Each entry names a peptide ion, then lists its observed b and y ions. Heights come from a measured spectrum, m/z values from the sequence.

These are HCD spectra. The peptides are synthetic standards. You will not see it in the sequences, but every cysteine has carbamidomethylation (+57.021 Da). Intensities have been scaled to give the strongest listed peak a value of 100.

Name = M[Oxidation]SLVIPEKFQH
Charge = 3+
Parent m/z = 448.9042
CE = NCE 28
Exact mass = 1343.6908
# Product m/z	norm. int.	label
156.077	17	y1
235.075	10	b2
280.153	2	y4++
348.159	7	b3
393.201	100	y6++
431.204	7	y3
447.227	6	b4
499.277	7	y8++
555.819	3	y9++
559.299	10	y4
560.311	6	b5
599.335	5	y10++
688.341	8	y5
785.394	72	y6
786.407	29	b7
898.478	7	y7
997.547	2	y8

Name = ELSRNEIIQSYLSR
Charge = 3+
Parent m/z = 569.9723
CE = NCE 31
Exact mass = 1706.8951
# Product m/z	norm. int.	label
175.119	14	y1
262.151	22	y2
365.180	8	b6++
375.235	25	y3
421.722	3	b7++
538.298	26	y4
600.310	4	b5
625.330	100	y5
729.353	66	b6
733.392	4	y12++
753.389	89	y6
842.437	64	b7
866.473	27	y7
955.521	19	b8

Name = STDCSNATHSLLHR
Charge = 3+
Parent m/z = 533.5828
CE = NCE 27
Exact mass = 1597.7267
# Product m/z	norm. int.	label
175.119	3	y1
189.087	19	b2
304.114	2	b3
312.178	2	y2
381.722	2	y6++
425.262	3	y3
432.246	2	y7++
467.764	3	y8++
524.786	6	y9++
538.346	2	y4
568.302	23	y10++
625.378	5	y5
648.317	35	y11++
705.831	100	y12++
756.355	5	y13++
762.437	3	y6
863.485	2	y7

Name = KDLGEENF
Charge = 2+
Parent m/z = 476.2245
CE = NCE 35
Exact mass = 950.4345
# Product m/z	norm. int.	label
166.086	100	y1
244.129	20	b2
280.129	8	y2
357.213	30	b3
414.235	10	b4
543.277	32	b5
672.320	21	b6
786.363	15	b7

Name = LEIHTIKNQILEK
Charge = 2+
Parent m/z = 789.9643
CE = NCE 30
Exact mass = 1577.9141
# Product m/z	norm. int.	label
147.113	35	y1
243.134	58	b2
276.155	41	y2
389.239	49	y3
493.277	49	b4
502.324	12	y4
539.306	31	b9++
543.830	10	y9++
594.325	42	b5
595.848	24	b10++
612.359	95	y10++
630.382	9	y5
652.390	10	b11++
668.901	100	y11++
707.409	29	b6
716.912	18	b12++
733.422	14	y12++
744.425	34	y6
835.504	15	b7
872.520	67	y7
985.604	52	y8
1077.605	25	b9
1086.652	92	y9
1190.689	38	b10
1223.711	35	y10
1303.773	29	b11

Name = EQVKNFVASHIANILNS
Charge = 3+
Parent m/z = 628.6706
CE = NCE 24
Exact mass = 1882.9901
# Product m/z	norm. int.	label
106.050	4	y1
220.093	38	y2
258.108	2	b2
333.177	4	y3
357.177	2	b3
570.793	2	b10++
627.336	4	b11++
662.854	5	b12++
719.875	44	b13++
776.418	100	b14++
832.960	59	b15++
889.981	7	b16++

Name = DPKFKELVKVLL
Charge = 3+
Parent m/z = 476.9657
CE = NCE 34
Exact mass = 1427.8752
# Product m/z	norm. int.	label
132.102	100	y1
213.087	10	b2
245.186	40	y2
308.676	2	b5++
341.182	10	b3
342.755	4	y6++
344.254	4	y3
471.323	8	y8++
472.349	40	y4
488.250	12	b4
544.858	21	y9++
571.418	42	y5
608.905	33	y10++
616.345	4	b5
649.398	4	b11++
657.431	15	y11++
684.502	12	y6
813.544	8	y7

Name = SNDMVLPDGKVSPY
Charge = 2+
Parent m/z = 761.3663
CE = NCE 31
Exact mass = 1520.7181
# Product m/z	norm. int.	label
202.082	13	b2
279.134	61	y2
317.109	95	b3
366.166	11	y3
431.719	2	y8++
448.150	37	b4
547.218	32	b5
593.329	3	y5
650.351	13	y6
660.302	9	b6
765.378	6	y7
862.430	100	y8
975.515	49	y9
1074.583	11	y10
1156.567	6	b11
1205.623	3	y11
1243.599	10	b12
1320.650	2	y12

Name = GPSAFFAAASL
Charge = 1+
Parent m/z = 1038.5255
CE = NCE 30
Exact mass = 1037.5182
# Product m/z	norm. int.	label
219.134	20	y2
242.114	41	b3
313.151	66	b4
460.219	89	b5
607.287	84	b6
678.325	91	b7
749.362	100	b8
820.399	51	b9
907.431	23	b10

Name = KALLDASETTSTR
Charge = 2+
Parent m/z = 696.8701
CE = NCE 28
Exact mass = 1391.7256
# Product m/z	norm. int.	label
175.119	11	y1
200.139	17	b2
276.167	5	y2
313.223	33	b3
426.307	26	b4
464.246	5	y4
541.334	24	b5
565.294	19	y5
612.372	7	b6
694.337	14	y6
781.369	36	y7
828.446	7	b8
852.406	53	y8
967.433	100	y9
1080.517	58	y10
1193.601	46	y11
1264.638	31	y12

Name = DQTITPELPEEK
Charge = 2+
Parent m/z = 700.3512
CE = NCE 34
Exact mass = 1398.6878
# Product m/z	norm. int.	label
147.113	12	y1
244.093	59	b2
276.155	17	y2
345.140	33	b3
405.198	2	y3
421.219	7	y7++
458.225	2	b4
471.743	2	y8++
502.251	100	y4
559.272	3	b5
615.335	19	y5
744.377	3	y6
841.430	58	y7
898.452	3	b8
942.478	42	y8
1055.562	10	y9
1156.610	9	y10

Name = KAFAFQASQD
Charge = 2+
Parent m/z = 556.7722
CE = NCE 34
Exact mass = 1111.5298
# Product m/z	norm. int.	label
134.045	46	y1
200.139	15	b2
262.103	67	y2
283.160	4	b5++
349.135	28	y3
382.708	17	b7++
418.245	76	b4
420.173	9	y4
426.224	10	b8++
548.231	8	y5
565.313	100	b5
693.372	85	b6
695.299	3	y6
764.409	77	b7
851.441	32	b8
979.500	3	b9

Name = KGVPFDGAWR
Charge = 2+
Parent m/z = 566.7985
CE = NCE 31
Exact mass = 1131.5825
# Product m/z	norm. int.	label
175.119	3	y1
186.124	4	b2
285.192	27	b3
424.706	13	y7++
474.240	2	y8++
489.257	20	y4
604.284	5	y5
644.340	4	b6
751.352	7	y6
848.405	100	y7
947.473	4	y8
1004.495	20	y9

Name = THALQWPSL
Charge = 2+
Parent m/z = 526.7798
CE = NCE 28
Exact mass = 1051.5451
# Product m/z	norm. int.	label
132.102	15	y1
219.134	8	y2
239.114	14	b2
310.151	14	b3
316.187	82	y3
369.190	6	b6++
417.716	4	b7++
423.235	11	b4
502.266	13	y4
551.294	52	b5
737.373	100	b6
834.426	2	b7
921.458	9	b8